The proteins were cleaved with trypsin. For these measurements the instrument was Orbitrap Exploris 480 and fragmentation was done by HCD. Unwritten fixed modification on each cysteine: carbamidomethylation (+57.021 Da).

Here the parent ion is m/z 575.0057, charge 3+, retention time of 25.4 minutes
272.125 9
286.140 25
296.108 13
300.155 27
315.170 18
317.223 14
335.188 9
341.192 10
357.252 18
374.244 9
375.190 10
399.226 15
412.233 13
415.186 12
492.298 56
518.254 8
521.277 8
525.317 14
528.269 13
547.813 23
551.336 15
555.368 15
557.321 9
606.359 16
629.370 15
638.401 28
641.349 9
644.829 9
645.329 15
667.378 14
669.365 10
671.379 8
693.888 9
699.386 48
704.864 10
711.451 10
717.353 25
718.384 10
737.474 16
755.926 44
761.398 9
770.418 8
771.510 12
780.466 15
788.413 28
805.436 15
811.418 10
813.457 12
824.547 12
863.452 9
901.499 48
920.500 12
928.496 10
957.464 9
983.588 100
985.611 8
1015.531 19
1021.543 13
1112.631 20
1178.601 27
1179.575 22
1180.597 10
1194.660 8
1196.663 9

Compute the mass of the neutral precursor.
1721.995 Da. Working: subtract the proton mass 1.00728 from the m/z, then multiply by 3.

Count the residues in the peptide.
Number of residues: 17.

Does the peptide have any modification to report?
No, nothing to report.

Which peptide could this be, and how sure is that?
VLLGEVEPDGGKLVIGK
Confidence: 0.99
Also possible: none

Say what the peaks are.
internal GEV (286.140), internal LGE (300.155), internal LGEV (399.226), internal GEVE (415.186), y10++ (492.298), y11-H2O++ (547.813), y12++ (606.359), y14++ (699.386), y15++ (755.926), y8 (771.510), y10 (983.588), y11 (1112.631)

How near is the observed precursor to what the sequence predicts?
Referenced to the computed m/z of 575.0049, the error is +1.5 ppm.